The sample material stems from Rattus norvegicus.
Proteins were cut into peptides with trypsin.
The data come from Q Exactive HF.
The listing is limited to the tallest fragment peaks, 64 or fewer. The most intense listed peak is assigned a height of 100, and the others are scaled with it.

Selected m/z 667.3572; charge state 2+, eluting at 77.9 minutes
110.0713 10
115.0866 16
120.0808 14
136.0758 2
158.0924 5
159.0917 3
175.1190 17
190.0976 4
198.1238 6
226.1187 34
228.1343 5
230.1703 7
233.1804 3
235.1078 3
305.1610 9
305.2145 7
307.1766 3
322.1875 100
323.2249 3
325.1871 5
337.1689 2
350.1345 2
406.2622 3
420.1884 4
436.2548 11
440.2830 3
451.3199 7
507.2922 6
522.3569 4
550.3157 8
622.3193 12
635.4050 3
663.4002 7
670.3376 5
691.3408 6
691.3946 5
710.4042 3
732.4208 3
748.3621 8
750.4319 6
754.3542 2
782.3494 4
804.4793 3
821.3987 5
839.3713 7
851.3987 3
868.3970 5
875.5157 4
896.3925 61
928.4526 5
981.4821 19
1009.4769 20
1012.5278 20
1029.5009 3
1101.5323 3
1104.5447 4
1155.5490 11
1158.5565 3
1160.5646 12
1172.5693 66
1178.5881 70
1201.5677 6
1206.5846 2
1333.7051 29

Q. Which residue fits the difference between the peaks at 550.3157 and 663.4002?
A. Gap: 113.0845 | Match: leucine or isoleucine (L/I) | Residue mass: 113.0841

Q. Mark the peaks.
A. 175.1190 is y1 +R | 322.1875 is y2 +F | 928.4526 is y8 | 406.2622 is b1 +[TMTpro]-T | 550.3157 is b3 +GS | 663.4002 is b4 +I | 750.4319 is b5 +S | 1012.5278 is b7 +FD | 158.0924 is y1-17 | 305.1610 is y2-17 | 420.1884 is y3-17 | 732.4208 is b5-18 | 635.4050 is a4 | 1333.7051 is parent | 350.1345 is internal SFD | 120.0808 is F immonium | 305.2145 is intact tag

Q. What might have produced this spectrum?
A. [TMTpro]-TGSISFDFR [confident, 99%]

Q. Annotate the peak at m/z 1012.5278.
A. The ion observed at m/z 1012.5278 is b7. It represents the first 7 residues (TGSISFD), charge 1+.

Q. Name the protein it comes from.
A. Neurexin-1 (Nrxn1, Q63372), residues 524 to 532; the same sequence is also encoded elsewhere (other genes: 1).